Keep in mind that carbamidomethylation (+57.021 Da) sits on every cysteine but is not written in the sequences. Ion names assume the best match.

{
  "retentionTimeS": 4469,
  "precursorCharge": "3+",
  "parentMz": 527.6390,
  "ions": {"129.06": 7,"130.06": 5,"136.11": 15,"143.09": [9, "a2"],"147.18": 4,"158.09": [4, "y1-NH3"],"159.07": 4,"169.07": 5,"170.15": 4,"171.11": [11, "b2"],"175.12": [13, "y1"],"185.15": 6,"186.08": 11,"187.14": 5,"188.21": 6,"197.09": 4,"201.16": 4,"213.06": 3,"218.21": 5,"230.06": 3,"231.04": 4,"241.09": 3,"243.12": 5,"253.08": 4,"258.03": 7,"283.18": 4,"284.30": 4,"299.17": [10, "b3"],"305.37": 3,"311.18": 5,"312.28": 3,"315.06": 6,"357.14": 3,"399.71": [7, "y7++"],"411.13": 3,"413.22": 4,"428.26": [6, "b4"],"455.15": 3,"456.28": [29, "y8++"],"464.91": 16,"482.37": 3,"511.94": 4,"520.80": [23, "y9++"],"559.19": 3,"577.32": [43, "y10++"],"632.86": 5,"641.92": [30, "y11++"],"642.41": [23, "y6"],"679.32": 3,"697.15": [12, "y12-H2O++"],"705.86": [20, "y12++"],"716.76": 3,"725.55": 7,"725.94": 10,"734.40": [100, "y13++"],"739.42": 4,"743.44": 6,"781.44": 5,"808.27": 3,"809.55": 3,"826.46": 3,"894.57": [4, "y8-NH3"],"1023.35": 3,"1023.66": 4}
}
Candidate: LGQEIEIRPGIISR
P(correct): 99%
Elemental formula: C69H121N21O21 | Monoisotopic mass: 1579.9046 Da | Bonds covered: 9 of 13 | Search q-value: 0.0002 | From protein: protein-synthesizing GTPase (AB1Y20_012832, A0AB34ILW7) | Organism: Prymnesium parvum | Precursor neutral mass: 1579.895 Da | Stretches of unproven order: P9-S13

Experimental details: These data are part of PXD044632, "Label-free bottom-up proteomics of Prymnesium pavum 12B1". The sample is from Prymnesium parvum. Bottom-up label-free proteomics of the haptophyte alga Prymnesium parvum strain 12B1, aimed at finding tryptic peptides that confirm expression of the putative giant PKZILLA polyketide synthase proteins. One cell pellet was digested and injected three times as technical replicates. Recorded for this sample: strain: 12B1; material: lyophilized cell pellet; extract: tryptic peptides (urea/SDS lysate). The proteins underwent trypsin digestion. The spectra come from Orbitrap Fusion, and fragmentation was by HCD. Fragment masses are of low resolution, good to about 0.5 m/z.